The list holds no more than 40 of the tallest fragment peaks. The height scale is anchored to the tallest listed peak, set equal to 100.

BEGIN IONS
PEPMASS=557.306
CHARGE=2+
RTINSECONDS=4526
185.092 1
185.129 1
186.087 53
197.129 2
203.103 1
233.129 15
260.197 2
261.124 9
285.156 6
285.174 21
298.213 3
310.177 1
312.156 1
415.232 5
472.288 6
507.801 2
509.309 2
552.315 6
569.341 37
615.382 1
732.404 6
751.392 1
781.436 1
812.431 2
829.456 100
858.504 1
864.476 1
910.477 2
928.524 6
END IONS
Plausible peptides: {"GQVPYPPVTR": "confident"}
PTMs: none
Elemental formula: C51H80N14O14
Bonds covered: 5 of 9
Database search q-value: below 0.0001
Source protein: Bacteriochlorophyllide d C-20 methyltransferase (bchU, Q8KGE0)
Position in protein: 131-140
Measured neutral mass: 1112.597 Da
Peaks accounted for:
186.09: b2
197.13: int VP
233.13: int PY-CO
261.12: int PY
285.16: b3
285.17: y5++
415.23: y7++
472.29: y4
552.32: y5-NH3
569.34: y5
732.40: y6
812.43: y7-NH3
829.46: y7
928.52: y8

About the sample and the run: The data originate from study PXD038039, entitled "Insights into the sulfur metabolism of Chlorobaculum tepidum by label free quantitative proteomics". Sample species: Chlorobaculum tepidum TLS. Label-free proteomics of the green sulfur bacterium Chlorobaculum tepidum at different metabolic states: sulfur production (10 h), start (20 h) and end (40 h) of sulfur consumption after incubation. Whole cell lysates and purified extracellular sulfur globules were analysed. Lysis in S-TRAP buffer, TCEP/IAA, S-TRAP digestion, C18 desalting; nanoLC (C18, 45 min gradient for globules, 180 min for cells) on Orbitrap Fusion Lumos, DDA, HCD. Experimental condition: material: whole cell lysate; time: 40 hours post incubation. The sample was digested using trypsin. Frag. method: HCD.